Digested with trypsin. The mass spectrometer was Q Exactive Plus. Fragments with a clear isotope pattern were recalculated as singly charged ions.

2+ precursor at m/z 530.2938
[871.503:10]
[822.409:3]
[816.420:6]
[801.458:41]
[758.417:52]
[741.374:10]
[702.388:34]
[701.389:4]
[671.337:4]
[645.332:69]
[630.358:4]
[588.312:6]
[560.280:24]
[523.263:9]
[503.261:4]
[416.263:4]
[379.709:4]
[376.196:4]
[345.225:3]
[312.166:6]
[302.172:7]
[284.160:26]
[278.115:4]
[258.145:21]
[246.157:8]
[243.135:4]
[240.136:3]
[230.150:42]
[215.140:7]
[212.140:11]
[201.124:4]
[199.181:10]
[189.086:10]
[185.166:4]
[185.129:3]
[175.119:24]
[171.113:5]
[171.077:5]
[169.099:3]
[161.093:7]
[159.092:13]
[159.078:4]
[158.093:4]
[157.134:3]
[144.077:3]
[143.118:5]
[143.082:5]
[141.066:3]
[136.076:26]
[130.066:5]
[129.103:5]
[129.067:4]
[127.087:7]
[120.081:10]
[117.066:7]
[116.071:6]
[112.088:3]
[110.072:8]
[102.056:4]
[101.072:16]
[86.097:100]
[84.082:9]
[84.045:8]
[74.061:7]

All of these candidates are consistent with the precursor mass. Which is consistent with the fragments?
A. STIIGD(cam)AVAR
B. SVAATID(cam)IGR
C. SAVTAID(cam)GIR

A, that is, STIIGD(cam)AVAR.

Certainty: 0.90
Ions assigned:
ion	m/z
imm L/I	86.10
y6	645.33
y7	758.42
b3-H2O	284.16
y1	175.12
b2	189.09
y8	871.50
y2	246.16
a2	161.09
internal TI	215.14
b3	302.17
imm T	74.06
y5	588.31
b2-H2O	171.08
internal IG-CO	143.12
internal IG	171.11
y1-NH3	158.09
y4	416.26
y7++	379.71
imm R-NH3	112.09
y3	345.23